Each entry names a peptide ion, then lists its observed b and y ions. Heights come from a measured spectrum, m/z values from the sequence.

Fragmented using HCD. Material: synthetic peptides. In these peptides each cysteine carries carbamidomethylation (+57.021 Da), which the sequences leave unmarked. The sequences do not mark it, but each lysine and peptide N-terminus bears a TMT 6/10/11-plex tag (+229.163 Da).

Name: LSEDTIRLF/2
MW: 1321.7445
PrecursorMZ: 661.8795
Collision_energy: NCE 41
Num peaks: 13
166.086 70 y_1
279.170 70 y_2
343.254 320 b_1
430.286 120 b_2
435.271 60 y_3
522.798 260 b_7^2
548.355 90 y_4
649.403 559 y_5
674.356 999 b_4
764.430 100 y_6
775.404 669 b_5
888.488 230 b_6
980.505 250 y_8

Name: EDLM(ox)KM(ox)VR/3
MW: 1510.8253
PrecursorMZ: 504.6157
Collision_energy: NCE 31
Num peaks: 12
175.119 545 y_1
274.187 91 y_2
359.213 91 b_1
389.744 45 y_4^2
463.262 45 y_5^2
474.240 999 b_2
519.804 545 y_6^2
546.312 272 b_5^2
577.317 45 y_7^2
587.324 182 b_3
619.830 182 b_6^2
669.364 182 b_7^2

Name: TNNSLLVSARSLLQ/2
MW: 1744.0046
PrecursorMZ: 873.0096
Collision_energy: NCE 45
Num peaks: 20
147.076 350 y_1
260.160 170 y_2
331.218 320 b_1
445.261 230 b_2
559.304 380 b_3
616.378 90 y_5
643.375 80 b_10^2
646.336 759 b_4
686.891 40 b_11^2
687.415 100 y_6
759.420 999 b_5
774.447 90 y_7
872.504 769 b_6
873.515 240 y_8
971.572 220 b_7
986.599 80 y_9
1058.604 90 b_8
1099.683 80 y_10
1186.715 80 y_11
1300.758 40 y_12

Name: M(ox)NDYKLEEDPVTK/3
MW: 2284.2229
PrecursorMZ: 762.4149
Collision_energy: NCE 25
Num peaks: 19
376.276 30 y_1
377.206 10 b_1
477.323 40 y_2
563.802 20 b_5^2
606.275 100 b_3
620.344 40 b_6^2
673.445 659 y_4
684.865 100 b_7^2
749.387 100 b_8^2
758.953 10 y_9^2
788.472 50 y_5
806.900 999 b_9^2
840.485 230 y_10^2
897.998 20 y_11^2
904.961 20 b_11^2
917.514 40 y_6
955.020 40 y_12^2
955.484 40 b_12^2
1046.557 20 y_7